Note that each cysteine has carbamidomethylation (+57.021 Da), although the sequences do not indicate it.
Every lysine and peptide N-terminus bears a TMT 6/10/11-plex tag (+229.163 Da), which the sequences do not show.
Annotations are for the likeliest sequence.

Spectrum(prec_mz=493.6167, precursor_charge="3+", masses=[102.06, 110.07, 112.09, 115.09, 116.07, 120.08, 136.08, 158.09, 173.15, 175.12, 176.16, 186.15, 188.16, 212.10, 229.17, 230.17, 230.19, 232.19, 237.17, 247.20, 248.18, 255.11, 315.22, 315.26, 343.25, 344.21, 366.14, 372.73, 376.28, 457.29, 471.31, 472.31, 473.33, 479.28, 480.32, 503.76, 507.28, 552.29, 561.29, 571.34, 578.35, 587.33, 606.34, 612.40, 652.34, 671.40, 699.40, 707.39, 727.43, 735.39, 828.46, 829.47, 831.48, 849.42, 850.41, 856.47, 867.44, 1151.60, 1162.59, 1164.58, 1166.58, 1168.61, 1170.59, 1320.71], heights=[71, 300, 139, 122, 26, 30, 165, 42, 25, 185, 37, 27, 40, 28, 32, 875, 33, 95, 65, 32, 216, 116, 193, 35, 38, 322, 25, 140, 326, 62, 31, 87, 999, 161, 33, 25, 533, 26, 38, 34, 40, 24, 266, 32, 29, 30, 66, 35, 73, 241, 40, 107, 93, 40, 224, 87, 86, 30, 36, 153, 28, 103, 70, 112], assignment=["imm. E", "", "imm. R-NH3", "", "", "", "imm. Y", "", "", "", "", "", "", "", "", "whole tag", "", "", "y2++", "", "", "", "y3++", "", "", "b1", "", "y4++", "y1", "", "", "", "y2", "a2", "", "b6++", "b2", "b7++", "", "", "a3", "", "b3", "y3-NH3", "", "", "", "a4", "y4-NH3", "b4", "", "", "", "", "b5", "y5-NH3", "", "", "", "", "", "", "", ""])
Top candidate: NYVEN(deam)RPK, probability 0.99
Precursor mass error: -0.8 ppm
Cleavages seen: 7 of 7
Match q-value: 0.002
Observed mass: 1477.828 Da
Order taken from the database: none

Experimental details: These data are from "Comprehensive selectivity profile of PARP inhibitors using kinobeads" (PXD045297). Species of origin: Homo sapiens. Kinobeads competition pull-down with PARP inhibitors (olaparib, talazoparib, niraparib) in a lysate mix of human cell lines and placenta, in a 9-point dose-response with TMT quantification. The aim is to find kinase off-targets of each inhibitor. Protein digestion was performed with trypsin.